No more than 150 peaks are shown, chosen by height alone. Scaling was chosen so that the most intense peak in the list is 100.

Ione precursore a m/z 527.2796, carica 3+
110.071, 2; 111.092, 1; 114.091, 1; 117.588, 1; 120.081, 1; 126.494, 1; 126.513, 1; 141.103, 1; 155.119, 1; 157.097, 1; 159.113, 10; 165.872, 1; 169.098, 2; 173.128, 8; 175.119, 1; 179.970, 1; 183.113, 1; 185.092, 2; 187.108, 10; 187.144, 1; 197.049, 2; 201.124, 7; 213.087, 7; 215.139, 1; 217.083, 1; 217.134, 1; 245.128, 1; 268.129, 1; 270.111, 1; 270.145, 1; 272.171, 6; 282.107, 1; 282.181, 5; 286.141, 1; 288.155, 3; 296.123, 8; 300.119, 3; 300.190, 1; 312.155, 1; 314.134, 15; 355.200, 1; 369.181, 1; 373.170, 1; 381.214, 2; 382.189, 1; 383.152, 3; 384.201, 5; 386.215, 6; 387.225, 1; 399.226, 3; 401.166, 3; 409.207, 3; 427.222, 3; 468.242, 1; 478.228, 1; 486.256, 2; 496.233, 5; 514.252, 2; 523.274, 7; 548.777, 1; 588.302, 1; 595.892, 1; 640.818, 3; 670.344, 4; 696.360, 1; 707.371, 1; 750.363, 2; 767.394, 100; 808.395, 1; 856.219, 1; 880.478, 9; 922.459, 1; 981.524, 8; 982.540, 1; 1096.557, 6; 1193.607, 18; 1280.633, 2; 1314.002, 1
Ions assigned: 175.119 y1 +R, 272.171 y2 +P, 386.215 y3 +N, 523.274 y4 +H, 670.344 y5 +F, 767.394 y6 +P, 384.201 y6²⁺, 880.478 y7 +L, 981.524 y8 +T, 1096.557 y9 +D, 548.777 y9²⁺, 1193.607 y10 +P, 1280.633 y11 +S, 640.818 y11²⁺, 187.108 b2 +VS, 300.190 b3 +L, 387.225 b4 +S, 750.363 y6-NH3, 588.302 y10-H2O²⁺, 169.098 b2-H2O, 282.181 b3-H2O, 159.113 a2, 157.097 internal SP-CO, 173.128 internal SL-CO, 183.113 internal SL-H2O, 185.092 internal SP, 187.144 internal TL-CO, 201.124 internal SL, 213.087 internal PD, 215.139 internal TL, 217.083 internal DT, 217.134 internal PF-CO, 245.128 internal PF, 270.145 internal SLS-H2O, 282.107 internal SPD-H2O, 288.155 internal SLS, 296.123 internal PDT-H2O, 300.119 internal SPD, 314.134 internal PDT, 382.189 internal PFH, 401.166 internal SPDT, 427.222 internal PDTL, 496.233 internal PFHN, 110.071 H immonium, 120.081 F immonium
Likeliest peptide: VSLSPDTLPFHNPR
Confidence: 0.99
Lower-ranked matches: nothing close
Modifications: none
Chemical formula: C71H110N20O21
Theoretical neutral mass: 1578.8154 Da
Mass error: +1.0 ppm
Backbone bonds with an ion: 12 of 13
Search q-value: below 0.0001
Organism: Sordaria macrospora
Residues whose order the peaks leave open: V1-S2

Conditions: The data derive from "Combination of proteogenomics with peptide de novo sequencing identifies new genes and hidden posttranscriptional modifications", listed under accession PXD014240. The sample is from Sordaria macrospora. Recorded for this sample: strain: R19027 (wild type); genotype: wild type; genome: PRJNA391581; material: mycelium; time: 7 days; medium: BMM liquid medium; method: trypsin digestion, pH 8. Proteins were proteolysed with trypsin.